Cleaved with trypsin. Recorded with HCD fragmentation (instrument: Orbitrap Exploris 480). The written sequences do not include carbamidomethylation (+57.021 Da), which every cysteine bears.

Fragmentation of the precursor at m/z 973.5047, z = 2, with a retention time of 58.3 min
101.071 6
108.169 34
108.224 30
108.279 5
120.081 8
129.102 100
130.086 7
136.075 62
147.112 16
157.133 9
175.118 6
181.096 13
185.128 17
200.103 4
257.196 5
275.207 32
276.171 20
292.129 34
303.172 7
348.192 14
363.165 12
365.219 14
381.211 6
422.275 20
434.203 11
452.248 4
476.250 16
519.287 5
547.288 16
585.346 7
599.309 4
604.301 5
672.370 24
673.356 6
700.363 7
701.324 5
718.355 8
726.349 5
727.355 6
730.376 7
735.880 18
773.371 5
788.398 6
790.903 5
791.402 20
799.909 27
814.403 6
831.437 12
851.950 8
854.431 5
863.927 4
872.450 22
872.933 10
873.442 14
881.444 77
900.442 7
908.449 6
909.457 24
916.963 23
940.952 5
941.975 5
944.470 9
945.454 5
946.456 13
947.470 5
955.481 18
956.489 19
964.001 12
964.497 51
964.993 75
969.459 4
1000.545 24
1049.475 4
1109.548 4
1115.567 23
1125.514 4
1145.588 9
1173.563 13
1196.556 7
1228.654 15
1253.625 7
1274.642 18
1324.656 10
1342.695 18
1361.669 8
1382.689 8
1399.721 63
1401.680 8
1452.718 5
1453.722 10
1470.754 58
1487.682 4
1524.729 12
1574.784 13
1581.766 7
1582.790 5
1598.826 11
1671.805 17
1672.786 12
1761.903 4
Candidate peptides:
- LAYQAGNLDKAESYFKK (confidence 0.50)
- LAYQAGNIDKAESYFKK (confidence 0.50)
Leucine and isoleucine cannot be told apart here.
Observed mass: 1944.995 Da
Matched peaks (first sequence):
| m/z | ion |
|---|---|
| 101.071 | imm. Q |
| 120.081 | imm. F |
| 129.102 | y1-18 |
| 130.086 | y1-17 |
| 136.075 | imm. Y |
| 147.112 | y1 |
| 157.133 | a2 |
| 185.128 | b2 |
| 200.103 | int QA |
| 257.196 | y2-18 |
| 275.207 | y2 |
| 276.171 | int FK |
| 292.129 | int YQ |
| 348.192 | b3 |
| 363.165 | int AYQ |
| 422.275 | y3 |
| 434.203 | int AYQA |
| 476.250 | b4 |
| 547.288 | b5 |
| 585.346 | y4 |
| 604.301 | b6 |
| 672.370 | y5 |
| 700.363 | y12^2+ |
| 701.324 | b7-17 |
| 718.355 | b7 |
| 735.880 | y13^2+ |
| 790.903 | y14-18^2+ |
| 791.402 | y14-17^2+ |
| 799.909 | y14^2+ |
| 814.403 | b8-17 |
| 831.437 | b8 |
| 854.431 | y7-18 |
| 872.450 | y7 |
| 872.933 | y15-17^2+ |
| 873.442 | y15-17^2+ 13C |
| 881.444 | y15^2+ |
| 900.442 | b16^2+ |
| 908.449 | y16-17^2+ |
| 916.963 | y16^2+ |
| 946.456 | b9 |
| 964.497 | p-18^2+ |
| 964.993 | p-17^2+ |
| 1000.545 | y8 |
| 1115.567 | y9 |
| 1145.588 | b11 |
| 1228.654 | y10 |
| 1274.642 | b12 |
| 1342.695 | y11 |
| 1361.669 | b13 |
| 1382.689 | y12-17 |
| 1399.721 | y12 |
| 1453.722 | y13-17 |
| 1470.754 | y13 |
| 1524.729 | b14 |
| 1581.766 | y14-17 |
| 1598.826 | y14 |
| 1671.805 | b15 |